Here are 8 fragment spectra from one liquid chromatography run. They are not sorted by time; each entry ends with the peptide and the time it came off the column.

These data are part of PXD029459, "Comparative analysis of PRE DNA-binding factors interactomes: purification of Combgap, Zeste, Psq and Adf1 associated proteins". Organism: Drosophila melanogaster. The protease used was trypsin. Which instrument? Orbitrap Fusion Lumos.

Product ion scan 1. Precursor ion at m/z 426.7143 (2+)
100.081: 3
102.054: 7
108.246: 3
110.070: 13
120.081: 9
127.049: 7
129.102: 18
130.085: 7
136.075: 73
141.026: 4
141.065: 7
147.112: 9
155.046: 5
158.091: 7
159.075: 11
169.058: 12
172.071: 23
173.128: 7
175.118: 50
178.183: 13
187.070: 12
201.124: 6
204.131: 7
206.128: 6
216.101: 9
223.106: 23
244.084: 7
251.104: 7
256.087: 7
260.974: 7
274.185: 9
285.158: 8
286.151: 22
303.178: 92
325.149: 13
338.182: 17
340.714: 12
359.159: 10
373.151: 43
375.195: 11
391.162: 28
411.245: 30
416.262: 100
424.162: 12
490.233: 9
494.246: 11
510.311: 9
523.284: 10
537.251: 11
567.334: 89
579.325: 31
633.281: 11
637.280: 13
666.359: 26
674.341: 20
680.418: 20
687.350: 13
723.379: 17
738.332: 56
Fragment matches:
- 175.118: y1
- 303.178: y2
- 416.262: y3
- 579.325: y4
- 666.359: y5
- 723.379: y6
- 187.070: b2
- 158.091: y1-NH3
- 286.151: y2-NH3
- 169.058: b2-H2O
- 102.054: a1
- 159.075: a2
- 223.106: internal SY-CO
- 251.104: internal SY
- 136.075: Imm-Y
Candidates:
#1 EGSYIQR	99%
Another precursor seems to contribute: GNLGVHVR [z=2] - b2 172.071, y2 274.185, b3 285.158, y3 411.245, y4 510.311, y5 567.334, y6 680.418
Eluted at 18.2 min

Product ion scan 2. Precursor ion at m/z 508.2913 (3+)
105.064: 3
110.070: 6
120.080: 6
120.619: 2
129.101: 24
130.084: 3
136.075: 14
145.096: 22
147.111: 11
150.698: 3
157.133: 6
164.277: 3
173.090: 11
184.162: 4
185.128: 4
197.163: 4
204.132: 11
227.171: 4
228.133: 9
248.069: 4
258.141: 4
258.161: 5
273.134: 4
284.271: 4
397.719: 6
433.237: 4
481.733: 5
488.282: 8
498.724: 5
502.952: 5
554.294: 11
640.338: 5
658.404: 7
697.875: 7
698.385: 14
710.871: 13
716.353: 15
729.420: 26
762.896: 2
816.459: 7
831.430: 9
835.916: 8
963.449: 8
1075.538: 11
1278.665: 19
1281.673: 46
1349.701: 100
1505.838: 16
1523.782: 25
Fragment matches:
- 147.111: y1
- 204.132: y2
- 658.404: y6
- 1281.673: y13
- 697.875: y14^2
- 397.719: b8^2
- 433.237: b9^2
- 554.294: b11^2
- 129.101: y1-H2O
- 130.084: y1-NH3
- 640.338: b7-NH3
- 258.141: internal IGS
- 110.070: Imm-H
Candidates:
#1 KIGSAEAHAIELVGK	99%
Eluted at 30.0 min

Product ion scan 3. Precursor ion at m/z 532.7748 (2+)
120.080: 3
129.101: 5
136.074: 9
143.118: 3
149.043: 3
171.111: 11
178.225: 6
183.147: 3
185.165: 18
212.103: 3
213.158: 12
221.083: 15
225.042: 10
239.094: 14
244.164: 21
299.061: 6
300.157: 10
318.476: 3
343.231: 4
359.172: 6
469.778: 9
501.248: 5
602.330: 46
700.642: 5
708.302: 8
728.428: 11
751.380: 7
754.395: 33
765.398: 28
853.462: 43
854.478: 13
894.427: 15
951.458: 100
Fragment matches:
- 244.164: y2
- 602.330: y5
- 765.398: y6
- 894.427: y7
- 951.458: y8
- 171.111: b2
- 300.157: b3
- 129.101: y1-H2O
- 143.118: a2
- 212.103: internal PN
- 359.172: internal PNF
- 120.080: Imm-F
- 136.074: Imm-Y
Candidates:
#1 IGEYPNFPK	99%
Eluted at 37.8 min

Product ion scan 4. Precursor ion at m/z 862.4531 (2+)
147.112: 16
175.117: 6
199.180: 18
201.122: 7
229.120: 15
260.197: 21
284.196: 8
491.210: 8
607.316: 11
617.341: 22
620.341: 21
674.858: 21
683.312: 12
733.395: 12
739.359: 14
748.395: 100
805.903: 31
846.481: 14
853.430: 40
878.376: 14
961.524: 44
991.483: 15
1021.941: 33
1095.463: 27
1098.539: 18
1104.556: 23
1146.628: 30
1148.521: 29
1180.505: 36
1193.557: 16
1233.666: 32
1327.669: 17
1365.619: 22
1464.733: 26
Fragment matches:
- 147.112: y1
- 260.197: y2
- 620.341: y5
- 961.524: y8
- 1146.628: y10
- 1233.666: y11
- 617.341: y11^2
- 674.858: y12^2
- 748.395: y13^2
- 805.903: y14^2
- 229.120: b2
- 491.210: b4
- 878.376: b8
- 991.483: b9
- 1104.556: b10
- 1365.619: b12
- 683.312: b12^2
- 1464.733: b13
- 201.122: a2
- 853.430: precursor-H2O^2
Candidates:
#1 LDFDSGKDLLC(cam)TVLK	99%
Eluted at 64.1 min

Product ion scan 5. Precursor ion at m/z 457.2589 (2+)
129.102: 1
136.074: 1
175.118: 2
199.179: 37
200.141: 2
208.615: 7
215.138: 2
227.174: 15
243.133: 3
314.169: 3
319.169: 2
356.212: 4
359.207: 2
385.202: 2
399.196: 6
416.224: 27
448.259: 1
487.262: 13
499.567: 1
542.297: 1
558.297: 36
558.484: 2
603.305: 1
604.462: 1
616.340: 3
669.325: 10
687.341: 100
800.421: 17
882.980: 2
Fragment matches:
- 175.118: y1
- 319.169: y3
- 416.224: y4
- 208.615: y4^2
- 487.262: y5
- 558.297: y6
- 687.341: y7
- 800.421: y8
- 227.174: b2
- 356.212: b3
- 399.196: y4-NH3
- 669.325: y7-H2O
- 199.179: a2
- 448.259: precursor-H2O^2
- 215.138: internal LE-CO
- 243.133: internal LE
- 314.169: internal LEA
Candidates:
#1 LLEAAPGSR	99%
Eluted at 21.0 min

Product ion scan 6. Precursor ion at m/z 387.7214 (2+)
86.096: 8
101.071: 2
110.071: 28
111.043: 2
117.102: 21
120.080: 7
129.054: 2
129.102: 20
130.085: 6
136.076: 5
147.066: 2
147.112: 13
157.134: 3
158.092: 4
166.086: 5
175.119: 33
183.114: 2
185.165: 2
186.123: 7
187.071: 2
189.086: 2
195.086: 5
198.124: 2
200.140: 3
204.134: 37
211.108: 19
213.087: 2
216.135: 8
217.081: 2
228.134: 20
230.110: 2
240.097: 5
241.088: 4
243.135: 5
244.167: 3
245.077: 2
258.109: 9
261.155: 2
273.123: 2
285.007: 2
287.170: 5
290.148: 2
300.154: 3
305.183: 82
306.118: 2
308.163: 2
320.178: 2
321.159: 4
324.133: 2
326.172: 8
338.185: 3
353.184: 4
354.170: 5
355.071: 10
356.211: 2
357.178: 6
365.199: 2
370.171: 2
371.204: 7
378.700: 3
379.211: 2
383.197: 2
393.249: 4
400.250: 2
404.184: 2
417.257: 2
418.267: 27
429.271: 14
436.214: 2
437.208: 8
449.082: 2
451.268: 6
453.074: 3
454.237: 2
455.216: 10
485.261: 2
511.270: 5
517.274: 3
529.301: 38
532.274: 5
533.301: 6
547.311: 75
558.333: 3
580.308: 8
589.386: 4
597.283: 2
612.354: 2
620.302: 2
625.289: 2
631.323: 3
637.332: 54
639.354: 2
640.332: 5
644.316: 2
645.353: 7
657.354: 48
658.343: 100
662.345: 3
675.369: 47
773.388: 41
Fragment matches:
- 147.112: y1
- 204.134: y2
- 305.183: y3
- 418.267: y4
- 547.311: y5
- 675.369: y6
- 338.185: y6^2
- 228.134: b2
- 357.178: b3
- 129.102: y1-H2O
- 130.085: y1-NH3
- 186.123: y2-H2O
- 287.170: y3-H2O
- 400.250: y4-H2O
- 529.301: y5-H2O
- 657.354: y6-H2O
- 658.343: y6-NH3
- 211.108: b2-NH3
- 200.140: a2
- 379.211: precursor-NH3^2
- 240.097: internal QE-H2O
- 243.135: internal EI
- 258.109: internal QE
- 86.096: Imm-L/I
- 101.071: Imm-Q
Candidates:
#1 VQEITGK	99%
Eluted at 16.0 min

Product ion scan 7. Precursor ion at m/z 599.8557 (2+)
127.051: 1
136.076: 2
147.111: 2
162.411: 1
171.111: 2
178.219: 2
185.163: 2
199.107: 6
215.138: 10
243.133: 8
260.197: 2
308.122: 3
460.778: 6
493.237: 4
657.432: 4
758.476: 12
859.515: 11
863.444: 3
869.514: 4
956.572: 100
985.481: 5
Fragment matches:
- 147.111: y1
- 260.197: y2
- 657.432: y6
- 758.476: y7
- 859.515: y8
- 956.572: y9
- 243.133: b2
- 215.138: a2
- 171.111: internal PT-CO
- 199.107: internal PT
Candidates:
#1 IEPTTGQIVLK	99%
Eluted at 34.0 min

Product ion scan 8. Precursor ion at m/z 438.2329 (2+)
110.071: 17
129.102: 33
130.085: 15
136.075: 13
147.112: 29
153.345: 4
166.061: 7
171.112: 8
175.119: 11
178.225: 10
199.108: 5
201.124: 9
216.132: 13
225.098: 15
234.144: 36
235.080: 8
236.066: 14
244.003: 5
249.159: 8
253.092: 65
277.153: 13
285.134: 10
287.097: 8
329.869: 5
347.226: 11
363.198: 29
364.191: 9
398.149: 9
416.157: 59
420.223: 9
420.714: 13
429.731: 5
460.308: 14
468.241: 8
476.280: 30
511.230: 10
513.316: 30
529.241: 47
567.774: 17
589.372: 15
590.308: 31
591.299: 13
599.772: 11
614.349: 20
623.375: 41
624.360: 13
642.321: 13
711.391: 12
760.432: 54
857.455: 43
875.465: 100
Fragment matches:
- 147.112: y1
- 234.144: y2
- 347.226: y3
- 460.308: y4
- 623.375: y5
- 760.432: y6
- 253.092: b2
- 416.157: b3
- 529.241: b4
- 642.321: b5
- 129.102: y1-H2O
- 130.085: y1-NH3
- 216.132: y2-H2O
- 235.080: b2-H2O
- 398.149: b3-H2O
- 511.230: b4-H2O
- 225.098: a2
- 201.124: internal LS
- 249.159: internal YL-CO
- 277.153: internal YL
- 110.071: Imm-H
- 136.075: Imm-Y
Candidates:
#1 DHYLLSK	99%
Eluted at 22.7 min